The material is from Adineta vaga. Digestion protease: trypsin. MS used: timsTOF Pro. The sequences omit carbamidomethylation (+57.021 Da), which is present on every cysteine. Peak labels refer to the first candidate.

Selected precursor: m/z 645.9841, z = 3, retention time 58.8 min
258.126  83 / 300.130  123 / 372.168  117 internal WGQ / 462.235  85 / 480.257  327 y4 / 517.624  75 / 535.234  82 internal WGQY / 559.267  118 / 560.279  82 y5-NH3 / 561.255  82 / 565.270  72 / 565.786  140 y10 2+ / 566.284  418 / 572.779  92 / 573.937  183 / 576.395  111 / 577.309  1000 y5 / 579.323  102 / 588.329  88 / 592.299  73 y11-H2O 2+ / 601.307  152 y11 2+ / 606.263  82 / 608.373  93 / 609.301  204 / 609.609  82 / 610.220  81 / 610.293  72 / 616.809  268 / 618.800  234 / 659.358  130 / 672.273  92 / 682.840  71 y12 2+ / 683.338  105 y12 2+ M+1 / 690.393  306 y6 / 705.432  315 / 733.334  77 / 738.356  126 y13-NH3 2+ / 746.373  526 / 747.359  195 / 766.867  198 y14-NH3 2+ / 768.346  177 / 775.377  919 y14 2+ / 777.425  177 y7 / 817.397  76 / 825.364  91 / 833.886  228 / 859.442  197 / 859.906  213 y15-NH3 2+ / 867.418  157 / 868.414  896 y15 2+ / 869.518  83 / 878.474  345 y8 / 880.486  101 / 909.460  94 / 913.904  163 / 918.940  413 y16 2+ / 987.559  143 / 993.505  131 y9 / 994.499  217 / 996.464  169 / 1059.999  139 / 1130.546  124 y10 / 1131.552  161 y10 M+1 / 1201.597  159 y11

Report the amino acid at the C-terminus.
R, that is, arginine.

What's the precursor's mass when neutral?
Multiplying (m/z − 1.00728) by 3 gives a neutral mass of 1934.930 Da.

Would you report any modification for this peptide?
No, none to report.

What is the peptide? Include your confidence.
  VTWGQYAHDTSLPSFAR (99%)

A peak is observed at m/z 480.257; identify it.
Peak m/z 480.257 -> y4: the last 4 residues (SFAR), charge 1+.